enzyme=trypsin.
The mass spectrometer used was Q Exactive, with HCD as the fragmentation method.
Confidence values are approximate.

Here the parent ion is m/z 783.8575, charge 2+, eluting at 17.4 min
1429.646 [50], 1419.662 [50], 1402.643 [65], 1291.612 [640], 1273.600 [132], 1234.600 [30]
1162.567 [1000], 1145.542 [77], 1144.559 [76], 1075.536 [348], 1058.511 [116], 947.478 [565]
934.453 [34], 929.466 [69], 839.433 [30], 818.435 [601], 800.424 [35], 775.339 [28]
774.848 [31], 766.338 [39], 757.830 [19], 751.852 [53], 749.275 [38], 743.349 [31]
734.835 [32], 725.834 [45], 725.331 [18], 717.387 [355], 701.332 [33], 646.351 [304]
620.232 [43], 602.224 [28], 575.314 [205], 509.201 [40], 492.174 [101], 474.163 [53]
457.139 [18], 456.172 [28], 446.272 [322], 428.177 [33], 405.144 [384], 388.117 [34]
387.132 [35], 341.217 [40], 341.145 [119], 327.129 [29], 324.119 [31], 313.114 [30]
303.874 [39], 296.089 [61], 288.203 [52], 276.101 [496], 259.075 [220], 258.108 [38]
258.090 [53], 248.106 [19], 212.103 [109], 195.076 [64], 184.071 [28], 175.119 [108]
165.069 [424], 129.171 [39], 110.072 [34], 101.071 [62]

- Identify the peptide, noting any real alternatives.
  M[+15.9949]QESQETAAEGTLR
Certainty: 0.99

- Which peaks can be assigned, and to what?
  {"y1": 175.12, "y2": 288.20, "y4": 446.27, "y5": 575.31, "y6": 646.35, "y7": 717.39, "y8": 818.44, "y9": 947.48, "y10": 1075.54, "y11": 1162.57, "y12": 1291.61, "y13": 1419.66, "b2": 276.10, "b3": 405.14, "b4": 492.17, "b5": 620.23, "b6": 749.28, "y8-H2O": 800.42, "y9-H2O": 929.47, "y10-NH3": 1058.51, "y11-H2O": 1144.56, "y11-NH3": 1145.54, "y12-H2O": 1273.60, "y13-NH3": 1402.64, "y13-H2O++": 701.33, "b2-CH4SO": 212.10, "b2-H2O": 258.09, "b2-NH3": 259.08, "b3-CH4SO": 341.15, "b3-H2O": 387.13, "b3-NH3": 388.12, "b4-CH4SO": 428.18, "b4-H2O": 474.16, "b5-H2O": 602.22, "a2": 248.11, "precursor-CH4SO++": 751.85, "precursor-H2O++": 774.85, "precursor-NH3++": 775.34, "internal-QE": 258.11, "immonium Q": 101.07}

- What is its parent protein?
  Xin actin-binding repeat-containing protein 1 (XIRP1, Q702N8), residues 763 to 776.